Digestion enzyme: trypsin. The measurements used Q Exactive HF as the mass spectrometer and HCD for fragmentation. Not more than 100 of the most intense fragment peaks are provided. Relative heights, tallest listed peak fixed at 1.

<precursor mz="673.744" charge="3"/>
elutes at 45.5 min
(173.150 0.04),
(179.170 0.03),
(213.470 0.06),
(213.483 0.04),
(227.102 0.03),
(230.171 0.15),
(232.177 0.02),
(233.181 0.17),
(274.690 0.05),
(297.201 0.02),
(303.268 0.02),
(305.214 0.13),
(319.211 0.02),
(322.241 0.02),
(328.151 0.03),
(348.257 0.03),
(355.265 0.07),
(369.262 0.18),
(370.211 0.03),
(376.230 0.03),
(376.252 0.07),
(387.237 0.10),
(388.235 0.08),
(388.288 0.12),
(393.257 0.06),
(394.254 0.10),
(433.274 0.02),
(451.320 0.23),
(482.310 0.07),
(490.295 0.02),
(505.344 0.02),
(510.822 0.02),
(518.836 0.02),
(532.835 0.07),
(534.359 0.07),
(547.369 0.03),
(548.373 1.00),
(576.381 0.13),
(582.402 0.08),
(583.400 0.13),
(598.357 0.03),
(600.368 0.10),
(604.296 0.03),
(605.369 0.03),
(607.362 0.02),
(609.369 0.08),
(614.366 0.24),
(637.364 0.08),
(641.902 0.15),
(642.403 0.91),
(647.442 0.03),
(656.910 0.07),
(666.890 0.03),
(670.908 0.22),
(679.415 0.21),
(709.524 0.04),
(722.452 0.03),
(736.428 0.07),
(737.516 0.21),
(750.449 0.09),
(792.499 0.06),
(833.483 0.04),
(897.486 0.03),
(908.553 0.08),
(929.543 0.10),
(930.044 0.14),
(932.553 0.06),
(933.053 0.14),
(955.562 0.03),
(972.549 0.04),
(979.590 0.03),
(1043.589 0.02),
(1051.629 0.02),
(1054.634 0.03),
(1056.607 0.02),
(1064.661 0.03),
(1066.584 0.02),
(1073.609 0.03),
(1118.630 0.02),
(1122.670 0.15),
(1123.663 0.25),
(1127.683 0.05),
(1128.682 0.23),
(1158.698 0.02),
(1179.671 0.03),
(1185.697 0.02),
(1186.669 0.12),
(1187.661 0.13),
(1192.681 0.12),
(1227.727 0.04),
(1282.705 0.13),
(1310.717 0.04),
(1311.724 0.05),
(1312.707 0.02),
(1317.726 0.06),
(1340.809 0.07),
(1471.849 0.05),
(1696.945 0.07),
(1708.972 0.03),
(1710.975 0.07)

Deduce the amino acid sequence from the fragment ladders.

From precursor m/z 673.744 and charge 3+, the neutral mass comes to 2018.210 Da.

y series, read from the C-terminus, beginning at water plus a proton (19.018):
y1 451.320: +432.302 = K(+304.21)
y2 548.373: +97.053 = P
y3 679.415: +131.042 = M
y4 792.499: +113.084 = L/I
y5 955.562: +163.063 = Y
y6 1056.607: +101.045 = T
y8 1282.705: +226.098 = a gap (could be E + P, in either order)
MH+ minus the last y ion: 736.51 = K(+304.21) with the terminal +304.21

b series, reading in from the N-terminus, initial value a proton (1.007):
b1 737.516: +736.509 = K(+304.21) with the terminal +304.21
b? 1064.661: +327.145 = a gap, not read here
b? 1227.727: +163.066 = Y
b? 1340.809: +113.082 = L/I
b? 1471.849: +131.040 = M
MH+ less water exceeds the last b ion by 529.36, corresponding to a gap (could be K(+304.21) + P, in either order)

Putting the steps together: [+304.2071]-K[+304.2071]<226.098>TYLMPK[+304.2071]. This is not a full sequence. L = Leu or Ile.

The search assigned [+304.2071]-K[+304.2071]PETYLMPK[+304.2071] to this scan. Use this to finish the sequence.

226.098 Da is PE, whose residues add up to 226.095.
Peptide mass: 2018.206 Da (calculated).

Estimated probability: 0.99
Explained peaks: 274.690: y2++; 305.214: whole tag; 328.151: int. PET; 369.262: b1++; 451.320: y1; 482.310: b3++; 532.835: b4++; 548.373: y2; 604.296: int. PETYL; 614.366: b5++; 670.908: b6++; 679.415: y3; 709.524: a1; 736.428: b7++; 737.516: b1; 792.499: y4; 955.562: y5; 1056.607: y6; 1064.661: b4; 1227.727: b5; 1282.705: y8; 1340.809: b6; 1471.849: b7
Probable second peptide in the scan: [+304.2071]-AGGFLM[+15.9949]K[+304.2071], 2+, precursor 674.40. Ions: 433.274: b2; 490.295: b3; 598.357: y2; 637.364: b4; 750.449: b5; 897.486: b6; 972.549: y6